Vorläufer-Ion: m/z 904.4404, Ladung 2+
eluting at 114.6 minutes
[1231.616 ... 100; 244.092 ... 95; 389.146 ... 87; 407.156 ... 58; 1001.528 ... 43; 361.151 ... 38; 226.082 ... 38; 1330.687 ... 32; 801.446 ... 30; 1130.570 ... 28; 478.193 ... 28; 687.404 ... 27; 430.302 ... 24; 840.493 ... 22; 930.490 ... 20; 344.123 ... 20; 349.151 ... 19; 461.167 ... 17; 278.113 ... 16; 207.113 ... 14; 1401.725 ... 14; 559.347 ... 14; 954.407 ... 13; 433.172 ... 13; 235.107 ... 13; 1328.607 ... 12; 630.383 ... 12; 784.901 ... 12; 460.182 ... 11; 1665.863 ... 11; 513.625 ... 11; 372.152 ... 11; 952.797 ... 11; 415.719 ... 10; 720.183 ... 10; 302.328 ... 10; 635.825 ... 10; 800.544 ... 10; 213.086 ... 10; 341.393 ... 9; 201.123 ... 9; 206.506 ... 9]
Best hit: ENYAVTEAENGAEGLIK
Posterior probability: 99%
Could also be: nothing close
Modified residues: none
Chemical formula: C77H122N20O30
Precursor error: +1.5 ppm
Share of listed intensity explained: 76%
Backbone bonds with an ion: 12 of 16
Protein: Response regulator (CT2061, H2VFJ0)
Labelled peaks: 1231.616: y12, 244.092: b2, 389.146: b3-H2O, 407.156: b3, 1001.528: y10, 226.082: b2-H2O, 1330.687: y13, 801.446: y8, 1130.570: y11, 478.193: b4, 687.404: y7, 430.302: y4, 930.490: y9, 349.151: internal-NYA, 461.167: b4-NH3, 278.113: internal-NY, 207.113: internal-YA-CO, 1401.725: y14, 559.347: y5, 235.107: internal-YA, 630.383: y6, 460.182: b4-H2O, 372.152: internal-AENG, 201.123: internal-VT

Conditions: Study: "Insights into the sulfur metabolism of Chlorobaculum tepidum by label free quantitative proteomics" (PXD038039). The sample comes from Chlorobaculum tepidum TLS. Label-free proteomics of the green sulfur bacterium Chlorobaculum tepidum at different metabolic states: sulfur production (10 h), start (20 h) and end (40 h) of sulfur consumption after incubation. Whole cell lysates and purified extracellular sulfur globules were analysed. Sample details: material: whole cell lysate; time: 20 hours post incubation. Enzymatic digestion was performed using trypsin. Ion dissociation was performed by HCD.